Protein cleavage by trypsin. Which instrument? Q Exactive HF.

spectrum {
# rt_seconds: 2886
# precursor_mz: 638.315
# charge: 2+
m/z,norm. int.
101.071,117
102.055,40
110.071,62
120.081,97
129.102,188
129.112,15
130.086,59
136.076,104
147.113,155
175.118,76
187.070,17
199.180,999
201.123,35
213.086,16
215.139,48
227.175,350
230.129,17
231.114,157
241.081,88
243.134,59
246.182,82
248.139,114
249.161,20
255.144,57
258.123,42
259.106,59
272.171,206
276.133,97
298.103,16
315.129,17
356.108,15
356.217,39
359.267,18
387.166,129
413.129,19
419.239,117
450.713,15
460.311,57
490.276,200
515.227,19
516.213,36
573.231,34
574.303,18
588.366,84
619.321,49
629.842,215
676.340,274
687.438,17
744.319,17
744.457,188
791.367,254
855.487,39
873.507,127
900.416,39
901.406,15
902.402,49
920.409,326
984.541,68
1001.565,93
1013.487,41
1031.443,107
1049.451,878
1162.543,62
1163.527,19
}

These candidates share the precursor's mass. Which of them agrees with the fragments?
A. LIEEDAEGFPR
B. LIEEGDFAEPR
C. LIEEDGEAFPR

Select C (LIEEDGEAFPR). Matched b and y ions stand at 10 for A, 9 for B and 12 for C.

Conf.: near certain, 99%
Fragment matches: 199.180 a2, 1049.451 y9, 227.175 b2, 920.409 y8, 676.340 y6, 791.367 y7, 272.171 y2, 490.276 y4, 419.239 y3, 1031.443 y9-H2O, 120.081 imm(F), 175.118 y1, 1162.543 y10, 243.134 int. IE, 255.144 y2-NH3, 902.402 y8-H2O, 619.321 y5, 215.139 int. IE-CO, 102.055 imm(E), 356.217 b3, 187.070 int. GE, 129.112 imm(R)
Likely interfering peptide: QFQEGVQTLVK, charge 2, m/z 638.85; its peaks: 147.113 y1, 246.182 y2, 276.133 b2, 359.267 y3, 460.311 y4, 588.366 y5, 687.438 y6, 744.457 y7, 873.507 y8, 1001.565 y9